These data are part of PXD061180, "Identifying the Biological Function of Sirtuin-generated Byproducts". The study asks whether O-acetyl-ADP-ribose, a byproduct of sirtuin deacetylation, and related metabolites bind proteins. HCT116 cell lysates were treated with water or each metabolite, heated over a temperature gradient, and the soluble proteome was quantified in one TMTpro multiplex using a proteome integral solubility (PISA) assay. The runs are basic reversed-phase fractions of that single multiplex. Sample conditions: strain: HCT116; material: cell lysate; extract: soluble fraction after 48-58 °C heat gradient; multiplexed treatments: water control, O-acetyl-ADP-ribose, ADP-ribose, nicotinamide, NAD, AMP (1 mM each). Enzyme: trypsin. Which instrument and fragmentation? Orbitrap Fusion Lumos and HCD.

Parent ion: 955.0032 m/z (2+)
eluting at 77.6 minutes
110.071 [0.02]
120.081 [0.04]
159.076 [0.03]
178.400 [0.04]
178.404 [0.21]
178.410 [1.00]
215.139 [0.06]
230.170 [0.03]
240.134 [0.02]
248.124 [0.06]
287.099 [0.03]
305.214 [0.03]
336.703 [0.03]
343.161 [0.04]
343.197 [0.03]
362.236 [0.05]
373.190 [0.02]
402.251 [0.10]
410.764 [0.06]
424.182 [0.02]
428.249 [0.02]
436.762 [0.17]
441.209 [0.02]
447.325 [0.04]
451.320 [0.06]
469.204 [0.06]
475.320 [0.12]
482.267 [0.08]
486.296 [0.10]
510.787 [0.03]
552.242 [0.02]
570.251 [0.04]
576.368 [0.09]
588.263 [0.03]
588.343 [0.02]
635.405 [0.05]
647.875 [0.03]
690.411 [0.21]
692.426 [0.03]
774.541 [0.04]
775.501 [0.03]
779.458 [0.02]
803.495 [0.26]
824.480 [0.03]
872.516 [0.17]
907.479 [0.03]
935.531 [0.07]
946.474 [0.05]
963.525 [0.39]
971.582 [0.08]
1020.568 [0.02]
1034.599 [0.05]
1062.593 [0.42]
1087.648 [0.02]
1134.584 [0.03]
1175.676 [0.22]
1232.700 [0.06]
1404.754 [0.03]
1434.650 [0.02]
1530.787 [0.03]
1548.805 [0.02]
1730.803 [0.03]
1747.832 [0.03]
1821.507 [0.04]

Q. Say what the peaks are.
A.
248.124  y3+
362.236  b1+
475.320  b2+
576.368  b3+
690.411  b4+
803.495  b5+
963.525  b6+
1062.593  b7+
1175.676  b8+
1232.700  b9+
1404.754  b11+
1548.805  b13+
343.197  y4-H2O+
1530.787  b13-H2O+
447.325  a2+
775.501  a5+
935.531  a6+
1034.599  a7+
287.099  internal GGDG
343.161  internal IGGD
373.190  internal LC[+57.0215]V
305.214  cleaved tag

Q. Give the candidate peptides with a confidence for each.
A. [+304.2071]-GITNLC[+57.0215]VIGGDGSLTGA, 99%

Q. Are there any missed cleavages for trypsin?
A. Missed cleavages: none.

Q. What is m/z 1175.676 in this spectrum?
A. At m/z 1175.676 the ion is b8+, which denotes the first 8 residues (GITNLCVI), charge 1+.